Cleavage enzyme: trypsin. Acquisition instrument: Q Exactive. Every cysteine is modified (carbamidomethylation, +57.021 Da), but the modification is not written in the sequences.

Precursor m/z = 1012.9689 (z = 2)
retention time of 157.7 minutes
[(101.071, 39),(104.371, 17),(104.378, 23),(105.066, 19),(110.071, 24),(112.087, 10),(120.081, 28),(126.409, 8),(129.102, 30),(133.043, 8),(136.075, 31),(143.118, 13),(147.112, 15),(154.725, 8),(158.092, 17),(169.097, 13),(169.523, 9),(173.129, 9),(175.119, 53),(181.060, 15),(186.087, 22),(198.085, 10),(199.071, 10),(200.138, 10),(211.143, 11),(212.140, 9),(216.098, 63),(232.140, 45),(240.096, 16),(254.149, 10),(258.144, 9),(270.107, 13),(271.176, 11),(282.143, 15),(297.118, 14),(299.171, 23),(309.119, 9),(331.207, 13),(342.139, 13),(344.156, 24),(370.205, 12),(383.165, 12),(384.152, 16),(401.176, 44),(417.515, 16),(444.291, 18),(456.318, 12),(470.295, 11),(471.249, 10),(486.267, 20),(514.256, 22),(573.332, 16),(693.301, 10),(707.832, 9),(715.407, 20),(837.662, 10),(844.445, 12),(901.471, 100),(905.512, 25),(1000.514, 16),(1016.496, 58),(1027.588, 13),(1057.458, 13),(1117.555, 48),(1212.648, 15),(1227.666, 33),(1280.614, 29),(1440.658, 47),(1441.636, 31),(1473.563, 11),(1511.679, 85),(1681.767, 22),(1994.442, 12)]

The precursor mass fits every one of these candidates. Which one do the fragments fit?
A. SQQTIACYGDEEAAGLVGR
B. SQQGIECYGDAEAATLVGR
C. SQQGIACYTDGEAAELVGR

Chosen: C (SQQGIACYTDGEAAELVGR). The b and y ion matches total 9 for A, 10 for B and 18 for C.

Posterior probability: 99%
Assigned peaks: 175.12 y_1, 232.14 y_2, 331.21 y_3, 444.29 y_4, 573.33 y_5, 715.41 y_7, 844.45 y_8, 901.47 y_9, 1016.50 y_10, 1117.56 y_11, 1280.61 y_12, 1440.66 y_13, 1511.68 y_14, 1681.77 y_16, 216.10 b_2, 344.16 b_3, 401.18 b_4, 514.26 b_5, 158.09 y_1-NH3, 198.09 b_2-H2O, 199.07 b_2-NH3, 383.17 b_4-H2O, 384.15 b_4-NH3, 486.27 a_5, 186.09 int QG, 299.17 int QGI, 370.21 int QGIA, 101.07 Imm-Q, 112.09 Imm-R-NH3, 133.04 Imm-C(cam), 136.08 Imm-Y